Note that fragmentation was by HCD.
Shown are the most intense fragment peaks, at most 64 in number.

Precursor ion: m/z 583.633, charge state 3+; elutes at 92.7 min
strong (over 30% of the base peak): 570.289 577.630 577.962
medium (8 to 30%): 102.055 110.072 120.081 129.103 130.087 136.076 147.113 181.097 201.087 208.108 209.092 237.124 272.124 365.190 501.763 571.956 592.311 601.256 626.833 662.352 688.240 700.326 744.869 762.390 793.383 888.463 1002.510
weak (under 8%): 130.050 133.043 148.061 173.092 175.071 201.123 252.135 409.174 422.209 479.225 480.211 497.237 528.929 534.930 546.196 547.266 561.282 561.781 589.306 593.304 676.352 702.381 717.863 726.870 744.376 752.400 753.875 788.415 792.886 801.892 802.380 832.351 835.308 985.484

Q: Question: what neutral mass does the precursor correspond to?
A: It comes to 1747.877 Da, via (m/z − 1.00728) × 3.

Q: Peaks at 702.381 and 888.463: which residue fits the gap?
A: Gap of 186.082 observed, consistent with residue mass 186.079 for tryptophan (W).

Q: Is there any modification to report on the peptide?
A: No, none.

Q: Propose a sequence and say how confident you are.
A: QPAEAIHNWIRGNDK, probability 99%

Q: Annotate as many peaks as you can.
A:
imm(E)	102.055
imm(H)	110.072
y1-H2O	129.103
y1-NH3	130.087
y1	147.113
AE-CO internal	173.092
AE internal	201.087
b2-H2O	208.108
b2-NH3	209.092
AEA internal	272.124
b7-H2O 2+	365.190
b4-NH3	409.174
b8-H2O 2+	422.209
b5-H2O	479.225
b5-NH3	480.211
b5	497.237
y8 2+	501.763
y9-H2O 2+	561.282
y9-NH3 2+	561.781
y9 2+	570.289
prec-H2O 3+	577.630
prec-NH3 3+	577.962
y5	589.306
b6-H2O	592.311
y10 2+	626.833
y11 2+	662.352
y6	702.381
y12-H2O 2+	717.863
y12 2+	726.870
b13 2+	744.376
y13-NH3 2+	753.875
y13 2+	762.390
b14-H2O 2+	792.886
b14-NH3 2+	793.383
b14 2+	801.892
y7	888.463
y8-NH3	985.484
y8	1002.510